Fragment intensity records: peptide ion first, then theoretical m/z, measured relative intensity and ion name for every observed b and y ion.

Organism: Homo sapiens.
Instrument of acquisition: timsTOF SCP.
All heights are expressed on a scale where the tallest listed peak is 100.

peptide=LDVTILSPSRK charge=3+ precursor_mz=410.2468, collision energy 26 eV
429.234|57[b4] 487.299|100[y4] 574.331|33[y5] 687.415|46[y6] 800.499|58[y7]
901.547|52[y8]

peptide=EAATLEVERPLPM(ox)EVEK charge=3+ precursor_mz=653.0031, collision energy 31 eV
276.155|17[y2] 373.172|38[b4] 374.681|30[y6²⁺] 375.224|36[y3] 486.256|19[b5]
500.259|27[b9²⁺] 504.266|16[y4] 557.800|21[y9²⁺] 605.327|8[b11²⁺] 615.298|16[b6]
622.321|25[y10²⁺] 651.302|22[y5] 653.854|11[b12²⁺] 671.855|95[y11²⁺] 727.371|30[b13²⁺]
736.377|100[y12²⁺] 748.355|51[y6] 792.919|72[y13²⁺] 841.427|12[b15²⁺] 843.409|18[b8]
843.443|40[y14²⁺] 861.439|19[y7] 878.961|40[y15²⁺] 905.948|24[b16²⁺] 914.480|27[y16²⁺]
958.491|21[y8] 1114.593|17[y9]

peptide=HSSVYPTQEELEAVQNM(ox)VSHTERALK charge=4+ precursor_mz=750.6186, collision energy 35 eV
312.130|57[b3] 386.685|93[b7²⁺] 411.199|21[b4] 515.235|99[b9²⁺] 574.262|69[b5]
579.757|77[b10²⁺] 671.315|6[b6] 717.425|56[y6] 764.899|44[y13²⁺] 800.417|60[y14²⁺]
864.939|100[y15²⁺] 900.421|28[b8] 921.481|72[y16²⁺] 941.516|47[y8] 986.002|80[y17²⁺]
1029.464|45[b9]

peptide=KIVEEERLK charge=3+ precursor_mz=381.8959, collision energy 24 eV
337.695|43[y5²⁺] 341.255|34[b3] 402.217|36[y6²⁺] 416.298|34[y3] 442.745|36[b7²⁺]
451.751|100[y7²⁺] 470.297|31[b4] 499.287|42[b8²⁺] 508.293|78[y8²⁺] 545.341|55[y4]
599.340|18[b5] 674.383|60[y5] 728.383|9[b6] 803.426|45[y6] 902.494|26[y7]

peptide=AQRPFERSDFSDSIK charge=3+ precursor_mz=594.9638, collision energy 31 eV
347.229|51[y3] 356.204|66[b3] 544.268|100[b9²⁺] 549.288|34[y5] 661.318|12[b11²⁺]
714.344|51[y12²⁺] 718.831|84[b12²⁺] 762.347|84[b13²⁺] 818.889|67[b14²⁺] 898.415|32[y8]

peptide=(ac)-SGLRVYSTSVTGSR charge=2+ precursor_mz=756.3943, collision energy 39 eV
300.155|77[b3] 456.257|37[b4] 555.325|58[b5] 707.368|73[y7] 794.400|68[y8]
906.468|96[b8] 957.464|68[y9] 1056.532|100[y10] 1092.568|39[b10]

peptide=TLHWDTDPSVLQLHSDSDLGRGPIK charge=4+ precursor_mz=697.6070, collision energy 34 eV
352.198|47[b3] 483.719|66[b8²⁺] 538.277|77[b4] 627.394|72[y6] 641.331|58[y12²⁺]
697.341|80[b12²⁺] 697.873|100[y13²⁺] 1053.464|68[b9]

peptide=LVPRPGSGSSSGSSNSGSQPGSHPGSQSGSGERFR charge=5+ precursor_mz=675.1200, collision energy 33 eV
466.314|66[b4] 620.388|50[b6] 632.805|92[y12²⁺] 701.335|100[y13²⁺] 821.888|71[y16²⁺]
851.473|34[b9] 929.433|33[y18²⁺] 938.505|21[b10] 1025.537|69[b11] 1082.559|37[b12]
1167.550|31[y11]

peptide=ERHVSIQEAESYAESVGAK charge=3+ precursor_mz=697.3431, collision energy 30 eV
305.159|58[b5²⁺] 361.701|59[b6²⁺] 374.240|62[y4] 423.210|37[b3] 425.730|75[b7²⁺]
461.272|29[y5] 490.251|64[b8²⁺] 520.748|54[y10²⁺] 522.278|53[b4] 525.770|98[b9²⁺]
556.267|47[y11²⁺] 590.291|67[b10²⁺] 590.314|51[y6] 609.310|61[b5] 633.807|76[b11²⁺]
661.352|69[y7] 684.818|53[y13²⁺] 715.339|33[b12²⁺] 722.394|100[b6] 741.360|75[y14²⁺]
750.857|86[b13²⁺] 824.415|25[y8] 850.453|12[b7] 858.895|54[b15²⁺] 911.447|63[y9]
936.940|34[b17²⁺] 979.496|6[b8] 1040.490|28[y10] 1050.533|24[b9] 1111.527|28[y11]
1240.569|24[y12]

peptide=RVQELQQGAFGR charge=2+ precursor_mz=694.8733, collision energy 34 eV
384.235|100[b3] 507.267|55[y5] 626.362|79[b5] 635.326|49[y6] 754.421|37[b6]
876.469|61[y8] 1010.538|64[b9]